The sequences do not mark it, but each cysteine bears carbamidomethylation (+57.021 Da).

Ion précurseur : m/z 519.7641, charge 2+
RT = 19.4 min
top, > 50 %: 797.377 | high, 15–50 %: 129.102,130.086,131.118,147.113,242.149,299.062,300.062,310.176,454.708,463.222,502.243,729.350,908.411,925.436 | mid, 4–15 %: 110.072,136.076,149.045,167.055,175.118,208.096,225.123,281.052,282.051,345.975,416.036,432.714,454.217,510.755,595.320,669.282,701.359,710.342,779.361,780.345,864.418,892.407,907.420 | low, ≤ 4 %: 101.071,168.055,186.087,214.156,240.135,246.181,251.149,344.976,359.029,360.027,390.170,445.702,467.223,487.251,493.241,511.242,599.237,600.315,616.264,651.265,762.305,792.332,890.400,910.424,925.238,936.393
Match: IQSDREYK
P(correct): 50%
Alternative assignments: LQSDREYK, 50%
I/L variants: identical fragment masses.
What each peak is (first sequence): 797.377: y6+; 925.436: y7+; 454.708: y7-NH3++; 129.102: y1-H2O+; 242.149: b2+; 463.222: y7++; 147.113: y1+; 908.411: y7-NH3+; 310.176: y2+; 729.350: b6+; 130.086: y1-NH3+; 454.217: y7-H2O++; 225.123: b2-NH3+; 779.361: y6-H2O+; 595.320: y4+; 780.345: y6-NH3+; 892.407: b7+; 701.359: a6+; 907.420: y7-H2O+; 864.418: a7+; 136.076: Y immonium; 710.342: y5+; 510.755: p-H2O++; 101.071: Q immonium; 600.315: b5+; 214.156: a2+

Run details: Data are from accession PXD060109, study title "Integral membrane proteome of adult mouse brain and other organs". The sample under study is from Mus musculus. The proteins had been digested by trypsin.